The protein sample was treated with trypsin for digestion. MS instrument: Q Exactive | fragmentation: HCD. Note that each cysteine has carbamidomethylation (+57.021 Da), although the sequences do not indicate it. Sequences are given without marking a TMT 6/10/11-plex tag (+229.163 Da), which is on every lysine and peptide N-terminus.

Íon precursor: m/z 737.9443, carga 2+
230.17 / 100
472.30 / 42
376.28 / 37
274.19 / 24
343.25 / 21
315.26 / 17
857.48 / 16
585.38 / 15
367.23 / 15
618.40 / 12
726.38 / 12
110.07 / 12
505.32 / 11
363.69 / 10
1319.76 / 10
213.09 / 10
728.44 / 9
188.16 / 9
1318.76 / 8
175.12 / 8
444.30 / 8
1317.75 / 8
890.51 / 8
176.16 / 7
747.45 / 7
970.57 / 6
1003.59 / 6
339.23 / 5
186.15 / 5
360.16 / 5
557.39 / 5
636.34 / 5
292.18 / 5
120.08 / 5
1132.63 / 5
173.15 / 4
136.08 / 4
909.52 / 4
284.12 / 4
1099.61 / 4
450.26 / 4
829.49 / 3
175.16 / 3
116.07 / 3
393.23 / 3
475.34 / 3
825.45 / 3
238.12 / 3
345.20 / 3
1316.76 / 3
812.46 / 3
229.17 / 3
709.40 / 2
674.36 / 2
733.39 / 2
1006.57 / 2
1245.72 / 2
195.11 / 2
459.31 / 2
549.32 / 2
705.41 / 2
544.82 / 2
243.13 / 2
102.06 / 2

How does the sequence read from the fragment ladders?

Since the precursor at m/z 737.9443 has charge 2+, its neutral mass is 1473.874 Da.

y fragments, read from the C-terminus, starting with one water and one proton (19.018):
y1 376.28: +357.26 = K(+229.16)
y2 505.32: +129.04 = E
y3 618.40: +113.08 = L/I
y4 747.45: +129.05 = E
y5 890.51: +143.06 = E(+14.02)
y6 1003.59: +113.08 = L/I
y7 1132.63: +129.04 = E
The whole peptide (MH+) lies 342.25 above the last y ion, matching L/I with the terminal +229.16

b series read N-terminus first; origin at a proton (1.007):
b1 343.25: +342.24 = L/I with the terminal +229.16
b2 472.30: +129.05 = E
b3 585.38: +113.08 = L/I
b4 728.44: +143.06 = E(+14.02)
b5 857.48: +129.04 = E
b6 970.57: +113.09 = L/I
b7 1099.61: +129.04 = E
What remains between the final b ion and the whole peptide (MH+, less water)? 357.26 = K(+229.16)

LEIE[+14.0157]ELEK matches; calculated mass 1473.870 Da. The steps do not tell L from I, so the letters chosen there are not shown by the ladders.

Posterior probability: 90%
Annotation:
- 102.06: imm. E
- 230.17: cleaved tag
- 315.26: a1
- 343.25: b1
- 376.28: y1
- 444.30: a2
- 472.30: b2
- 505.32: y2
- 557.39: a3
- 585.38: b3
- 618.40: y3
- 728.44: b4
- 747.45: y4
- 829.49: a5
- 857.48: b5
- 890.51: y5
- 970.57: b6
- 1003.59: y6
- 1099.61: b7
- 1132.63: y7